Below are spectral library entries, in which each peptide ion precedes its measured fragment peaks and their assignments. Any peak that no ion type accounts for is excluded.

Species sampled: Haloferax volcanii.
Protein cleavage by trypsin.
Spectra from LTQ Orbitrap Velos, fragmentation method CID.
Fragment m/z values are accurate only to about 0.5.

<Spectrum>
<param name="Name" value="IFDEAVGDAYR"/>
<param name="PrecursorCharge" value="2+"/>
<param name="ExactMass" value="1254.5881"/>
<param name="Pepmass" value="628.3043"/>
<Mz>233.13 261.17 376.14 409.15 487.20 505.27 524.31 548.27 558.17 581.25 582.28 618.88 657.31 675.34 676.37 680.33 681.35 732.34 751.45 752.33 880.40 881.56 995.46 996.57 1081.53</Mz>
<i>9 7 26 8 7 12 13 7 9 81 21 100 10 34 8 33 11 20 22 9 12 6 52 12 6</i>
<annotation>"a2" "b2" "b3" "y3" "b4-H2O" "b4" "y4" "a5" "b5-H2O" "y5" "y5 M+1" "precursor-H2O++" "b6-H2O" "b6" "b6 M+1" "y6" "y6 M+1" "b7" "y7" "y7 M+1" "y8" "y8 M+1" "y9" "y9 M+1" "b10"</annotation>
</Spectrum>
Estimated probability: 99%